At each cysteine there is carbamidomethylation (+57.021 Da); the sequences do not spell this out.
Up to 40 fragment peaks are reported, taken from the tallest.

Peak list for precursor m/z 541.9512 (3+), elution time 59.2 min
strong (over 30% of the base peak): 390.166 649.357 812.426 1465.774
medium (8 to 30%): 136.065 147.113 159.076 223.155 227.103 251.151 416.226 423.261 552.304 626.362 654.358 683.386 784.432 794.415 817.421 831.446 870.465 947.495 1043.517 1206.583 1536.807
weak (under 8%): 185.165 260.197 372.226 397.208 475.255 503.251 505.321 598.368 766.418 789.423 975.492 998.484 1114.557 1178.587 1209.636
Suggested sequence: SATRPLGEYPEYIK
Assignment confidence: confident, 99%
PTMs: none; Elemental formula: C74H114N18O23; Monoisotopic mass: 1622.8304 Da; Share of listed intensity explained: 76%; Bonds covered: 11 of 13; Neutral mass: 1622.832 Da
Ion assignments: 147.113 = y1, 159.076 = b2, 227.103 = int. PE, 260.197 = y2, 390.166 = int. EYP, 397.208 = int. PLGE, 416.226 = b4, 423.261 = y3, 503.251 = int. PEYI, 552.304 = y4, 598.368 = a6, 626.362 = b6, 649.357 = y5, 683.386 = b7, 784.432 = a8, 794.415 = b8-H2O, 812.426 = b8, 947.495 = a9, 975.492 = b9, 998.484 = y8, 1465.774 = y12, 1536.807 = y13

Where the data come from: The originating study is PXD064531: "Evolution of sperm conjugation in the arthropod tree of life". Experimental condition: organism: Cuerna striata; material: spermatostyles (pooled from several males); extract: SDS-PAGE gel slice, in-gel tryptic digest; fraction: gel slice 3. Peptides were produced with trypsin as the protease. Analysis was carried out on Orbitrap Fusion Lumos.